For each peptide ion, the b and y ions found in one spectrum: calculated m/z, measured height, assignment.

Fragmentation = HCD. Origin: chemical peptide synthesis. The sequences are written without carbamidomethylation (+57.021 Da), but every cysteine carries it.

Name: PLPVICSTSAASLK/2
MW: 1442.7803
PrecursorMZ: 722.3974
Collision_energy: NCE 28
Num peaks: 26
147.113 2 y1
211.144 13 b2
260.197 1 y2
308.197 2 b3
347.229 2 y3
407.265 5 b4
418.266 1 y4
462.726 1 y9^2
489.303 1 y5
519.268 3 y10^2
520.349 2 b5
568.803 1 y11^2
576.335 2 y6
617.329 100 y12^2
673.871 6 y13^2
677.383 2 y7
680.380 1 b6
764.415 7 y8
767.412 1 b7
868.460 1 b8
924.445 18 y9
1037.530 19 y10
1136.598 4 y11
1184.598 1 b12
1233.651 26 y12
1346.735 1 y13

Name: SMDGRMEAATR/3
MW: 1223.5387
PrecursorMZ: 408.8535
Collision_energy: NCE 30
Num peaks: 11
175.119 7 y1
219.080 3 b2
276.167 1 y2
347.204 3 y3
417.716 1 y7^2
418.241 8 y4
446.227 48 y8^2
503.740 100 y9^2
547.283 5 y5
569.261 14 y10^2
678.324 7 y6

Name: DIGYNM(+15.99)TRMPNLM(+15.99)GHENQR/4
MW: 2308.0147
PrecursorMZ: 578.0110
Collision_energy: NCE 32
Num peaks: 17
175.119 43 y1
229.118 63 b2
286.140 33 b3
303.178 15 y2
342.165 29 y5^2
370.675 28 y6^2
417.220 33 y3
444.193 25 y7^2
546.263 63 y4
620.947 32 y15^3
675.301 27 y16^3
683.322 24 y5
694.309 88 y17^3
740.343 100 y6
873.895 16 y14^2
887.379 31 y7
930.917 40 y15^2

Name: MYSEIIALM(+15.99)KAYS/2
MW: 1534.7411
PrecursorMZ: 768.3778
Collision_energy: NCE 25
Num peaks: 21
269.113 85 y2
295.111 73 b2
382.143 29 b3
468.245 32 y4
511.186 60 b4
513.289 12 y9^2
598.806 10 b10^2
615.281 46 y5
624.270 49 b5
634.325 27 b11^2
728.365 62 y6
737.354 36 b6
799.402 90 y7
808.391 31 b7
912.486 97 y8
921.475 22 b8
1025.570 30 y9
1068.510 16 b9
1154.613 21 y10
1241.645 44 y11
1267.642 100 b11

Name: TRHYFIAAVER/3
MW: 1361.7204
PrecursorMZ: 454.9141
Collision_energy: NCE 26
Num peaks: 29
175.119 8 y1
198.111 1 b3^2
202.119 1 y3^2
237.637 1 y4^2
258.156 3 b2
273.156 1 y5^2
279.643 15 b4^2
304.162 5 y2
329.698 2 y6^2
353.177 40 b5^2
395.215 22 b3
403.230 17 y3
403.232 17 y7^2
409.719 15 b6^2
445.238 11 b7^2
474.267 42 y4
480.756 3 b8^2
530.290 3 b9^2
545.304 100 y5
553.293 1 y9^2
558.278 35 b4
631.344 1 y10^2
658.388 33 y6
705.347 48 b5
805.457 7 y7
818.431 7 b6
889.468 2 b7
960.505 1 b8
968.520 1 y8

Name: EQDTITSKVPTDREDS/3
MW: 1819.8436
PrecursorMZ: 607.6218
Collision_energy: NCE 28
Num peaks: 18
106.050 3 y1
221.077 1 y2
258.108 6 b2
410.178 37 y7^2
459.712 3 y8^2
501.759 3 b9^2
523.759 4 y9^2
567.275 9 y10^2
617.799 42 y11^2
621.247 3 y5
674.341 23 y12^2
722.295 11 y6
724.865 14 y13^2
782.378 45 y14^2
819.348 100 y7
918.416 10 y8
1002.510 3 b9
1133.543 2 y10

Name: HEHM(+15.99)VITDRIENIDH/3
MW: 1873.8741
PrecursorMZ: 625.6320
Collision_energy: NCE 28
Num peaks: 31
156.077 100 y1
267.109 71 b2
271.104 25 y2
276.105 2 b4^2
325.639 2 b5^2
382.181 2 b6^2
384.188 2 y3
404.168 3 b3
448.733 12 y7^2
498.231 5 y4
551.203 3 b4
556.770 2 y9^2
568.269 4 b9^2
613.312 5 y10^2
624.811 2 b10^2
627.273 2 y5
650.271 4 b5
662.846 6 y11^2
689.333 6 b11^2
736.364 15 y12^2
740.357 2 y6
746.354 16 b12^2
763.356 2 b6
802.896 13 b13^2
804.894 54 y13^2
860.410 76 b14^2
869.415 15 y14^2
979.430 3 b8
1112.533 3 y9
1225.617 2 y10
1324.686 1 y11

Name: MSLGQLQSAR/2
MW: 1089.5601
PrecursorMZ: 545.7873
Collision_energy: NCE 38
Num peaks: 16
175.119 17 y1
219.080 23 b2
246.156 5 y2
287.669 1 y5^2
332.164 2 b3
333.188 17 y3
351.698 1 y6^2
389.185 1 b4
436.751 1 y8^2
461.247 28 y4
517.244 1 b5
574.331 40 y5
702.389 19 y6
759.411 100 y7
872.495 33 y8
959.527 33 y9